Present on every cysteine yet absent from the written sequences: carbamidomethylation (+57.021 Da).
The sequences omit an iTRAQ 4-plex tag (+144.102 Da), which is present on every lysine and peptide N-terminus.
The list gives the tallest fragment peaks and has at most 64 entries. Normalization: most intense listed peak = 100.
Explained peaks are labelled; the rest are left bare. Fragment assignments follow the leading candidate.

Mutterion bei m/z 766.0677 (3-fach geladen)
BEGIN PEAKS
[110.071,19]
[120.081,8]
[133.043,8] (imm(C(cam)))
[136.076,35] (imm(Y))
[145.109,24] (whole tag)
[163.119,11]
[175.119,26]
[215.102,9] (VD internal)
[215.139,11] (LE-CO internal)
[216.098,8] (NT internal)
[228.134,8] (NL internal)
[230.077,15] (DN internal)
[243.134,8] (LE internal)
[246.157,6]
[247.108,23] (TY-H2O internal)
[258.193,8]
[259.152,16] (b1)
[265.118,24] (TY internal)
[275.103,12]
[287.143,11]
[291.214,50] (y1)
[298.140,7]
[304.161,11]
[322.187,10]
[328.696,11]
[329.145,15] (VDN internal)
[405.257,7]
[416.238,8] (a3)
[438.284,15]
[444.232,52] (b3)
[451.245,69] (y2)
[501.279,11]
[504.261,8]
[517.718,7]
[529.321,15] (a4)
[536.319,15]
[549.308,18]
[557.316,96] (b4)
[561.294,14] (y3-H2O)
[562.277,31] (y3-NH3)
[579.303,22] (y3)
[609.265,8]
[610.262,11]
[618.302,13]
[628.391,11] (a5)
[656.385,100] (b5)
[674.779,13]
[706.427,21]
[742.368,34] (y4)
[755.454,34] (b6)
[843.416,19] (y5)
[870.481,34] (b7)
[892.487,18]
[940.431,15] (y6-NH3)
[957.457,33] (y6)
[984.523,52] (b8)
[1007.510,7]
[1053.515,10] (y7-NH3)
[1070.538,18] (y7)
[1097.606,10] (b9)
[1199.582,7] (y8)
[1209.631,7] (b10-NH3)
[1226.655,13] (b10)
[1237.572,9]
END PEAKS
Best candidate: NGQLVVDNLEINTYQCK
Confidence in the match: 99%
Other possibilities: none
Error: +1.7 ppm
Explained intensity: 75%
Cleavages seen: 15 of 16
Protein: Glyceraldehyde-3-phosphate dehydrogenase, testis-specific (Gapdhs, Q64467)
Measured neutral mass: 2295.181 Da

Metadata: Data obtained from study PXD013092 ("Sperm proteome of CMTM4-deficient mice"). The sample originates from Mus musculus. Recorded for this sample: material: sperm; itraq mix: Cmtm4 knockout and wild type. Digestion protease: trypsin. Instrument: Q Exactive.